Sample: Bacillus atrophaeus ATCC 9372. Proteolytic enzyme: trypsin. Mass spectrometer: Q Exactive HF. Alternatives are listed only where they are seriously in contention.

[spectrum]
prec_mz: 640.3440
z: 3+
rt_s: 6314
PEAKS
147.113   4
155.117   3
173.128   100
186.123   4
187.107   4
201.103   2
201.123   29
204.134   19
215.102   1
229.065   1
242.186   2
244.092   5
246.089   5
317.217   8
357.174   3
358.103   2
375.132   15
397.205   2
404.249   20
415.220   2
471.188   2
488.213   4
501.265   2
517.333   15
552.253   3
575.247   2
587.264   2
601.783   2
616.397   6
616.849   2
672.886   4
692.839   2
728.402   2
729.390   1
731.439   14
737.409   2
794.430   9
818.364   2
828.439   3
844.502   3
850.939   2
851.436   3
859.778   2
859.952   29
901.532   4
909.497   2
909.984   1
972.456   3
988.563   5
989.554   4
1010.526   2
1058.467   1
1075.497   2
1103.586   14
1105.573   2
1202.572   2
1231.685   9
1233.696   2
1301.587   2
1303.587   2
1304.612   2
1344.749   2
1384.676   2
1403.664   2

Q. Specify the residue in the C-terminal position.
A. It is lysine (K).

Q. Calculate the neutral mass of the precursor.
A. 1918.010 Da = 3 × (m/z − 1.00728).

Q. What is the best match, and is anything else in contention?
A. TVMNELKDSGLDVISIGK (confidence 0.99)

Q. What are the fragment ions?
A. y1 147.113 | a2 173.128 | y2-H2O 186.123 | y2-NH3 187.107 | b2 201.123 | y2 204.134 | int DV 215.102 | int LK 242.186 | int NE 244.092 | int MN 246.089 | y3 317.217 | int NEL 357.174 | int MNE 375.132 | y4 404.249 | int DVIS 415.220 | int MNEL 488.213 | y5 517.333 | b5 575.247 | y6 616.397 | y13++ 672.886 | b13-H2O++ 692.839 | y14-H2O++ 728.402 | y14++ 737.409 | y15++ 794.430 | y8 844.502 | y16-H2O++ 850.939 | y16-NH3++ 851.436 | y16++ 859.952 | y9 901.532 | y10 988.563 | b10-NH3 1058.467 | b10 1075.497 | y11 1103.586 | y12 1231.685 | b13-H2O 1384.676

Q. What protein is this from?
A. Phosphopentomutase (deoB, A0ABN3ZCT4), residues 225 to 242.

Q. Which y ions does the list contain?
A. y1, y2, y3, y4, y5, y6, y8, y9, y10, y11, y12, y13, y14, y15 and y16.